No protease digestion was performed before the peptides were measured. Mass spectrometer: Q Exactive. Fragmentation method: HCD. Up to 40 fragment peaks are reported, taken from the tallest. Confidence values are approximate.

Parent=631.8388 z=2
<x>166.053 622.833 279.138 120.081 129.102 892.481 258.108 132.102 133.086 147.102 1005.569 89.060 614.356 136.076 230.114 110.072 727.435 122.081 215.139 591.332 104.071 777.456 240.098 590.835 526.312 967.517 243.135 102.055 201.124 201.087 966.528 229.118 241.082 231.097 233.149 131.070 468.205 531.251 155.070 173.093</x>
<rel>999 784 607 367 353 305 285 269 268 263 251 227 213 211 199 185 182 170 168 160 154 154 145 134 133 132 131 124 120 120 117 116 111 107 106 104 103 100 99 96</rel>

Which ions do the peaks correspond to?
* 102.055 = immonium E
* 166.053 = y1+
* 201.124 = internal SL
* 215.139 = y2-CH4SO+
* 229.118 = internal ID
* 230.114 = a2+
* 240.098 = b2-H2O+
* 241.082 = b2-NH3+
* 243.135 = internal EI
* 258.108 = b2+
* 279.138 = y2+
* 468.205 = b4-H2O+
* 622.833 = precursor-H2O++
* 777.456 = y7+
* 892.481 = y8+
* 966.528 = b9-H2O+
* 967.517 = b9-NH3+
* 1005.569 = y9+

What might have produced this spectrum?
1) QEIDGKSLLLM[Oxidation] (near certain)

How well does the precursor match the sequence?
theoretical_mz=631.8367; error=+3.4 ppm.

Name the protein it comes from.
Sterile alpha motif domain-containing protein 13 (SAMD13, Q5VXD3), residues 75 to 85 (not unique: other genes encoding it, 1).

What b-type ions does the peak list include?
b2.